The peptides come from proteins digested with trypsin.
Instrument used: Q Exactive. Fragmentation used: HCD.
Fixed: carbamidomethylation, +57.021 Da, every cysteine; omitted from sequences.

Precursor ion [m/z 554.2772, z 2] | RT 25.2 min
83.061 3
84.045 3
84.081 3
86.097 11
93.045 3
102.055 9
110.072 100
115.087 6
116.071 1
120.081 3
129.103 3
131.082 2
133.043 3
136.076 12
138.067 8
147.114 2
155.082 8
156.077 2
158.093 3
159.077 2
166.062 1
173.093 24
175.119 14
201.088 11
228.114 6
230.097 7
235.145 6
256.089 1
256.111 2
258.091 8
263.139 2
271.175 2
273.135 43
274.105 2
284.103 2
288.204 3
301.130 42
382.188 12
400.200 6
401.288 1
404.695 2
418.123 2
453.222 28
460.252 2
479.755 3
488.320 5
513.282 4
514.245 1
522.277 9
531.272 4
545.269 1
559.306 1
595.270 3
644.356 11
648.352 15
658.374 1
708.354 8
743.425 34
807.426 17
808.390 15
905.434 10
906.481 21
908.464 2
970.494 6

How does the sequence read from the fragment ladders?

Precursor: m/z 554.2772; charge: 2+; neutral mass: 1106.540 Da.

y series read C-terminus first; origin at water plus a proton (19.018):
y1 175.119: +156.101 = R
y2 288.204: +113.085 = L/I
y4 595.270: +307.066 = possibly C(+57.02) + M(+15.99)
y5 708.354: +113.084 = L/I
y6 807.426: +99.072 = V
y7 970.494: +163.068 = Y
From the final y ion to the full peptide (MH+): 137.05 = H

b ions in order from the N-terminus, measured from a proton (1.007):
b2 301.130: +300.123 = possibly H + Y, or N + W
b3 400.200: +99.070 = V
b4 513.282: +113.082 = L/I

So far the sequence reads HYVL[gap 307.066]LR, with masses in place of the unread parts. L = Leu or Ile.

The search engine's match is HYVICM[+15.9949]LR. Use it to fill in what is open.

Gap 307.066 -> C[+57.0215]M[+15.9949] (307.066)
Its calculated mass is 1106.537 Da, and the precursor gives 1106.540.

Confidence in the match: very strong
What each peak is:
- 86.097: imm. L/I
- 110.072: imm. H
- 133.043: imm. C(cam)
- 136.076: imm. Y
- 158.093: y1-NH3
- 175.119: y1
- 235.145: int. YV-CO
- 263.139: int. YV
- 271.175: y2-NH3
- 273.135: a2
- 288.204: y2
- 301.130: b2
- 382.188: b3-H2O
- 400.200: b3
- 513.282: b4
- 522.277: precursor-CH4SO^2+
- 531.272: y4-CH4SO
- 545.269: precursor-H2O^2+
- 595.270: y4
- 644.356: y5-CH4SO
- 708.354: y5
- 743.425: y6-CH4SO
- 807.426: y6
- 970.494: y7
Probably co-isolated: AEPCCSIIR (2+, m/z 553.26): b2 201.088, y3 401.288, y4 488.320, y5 648.352, y7 905.434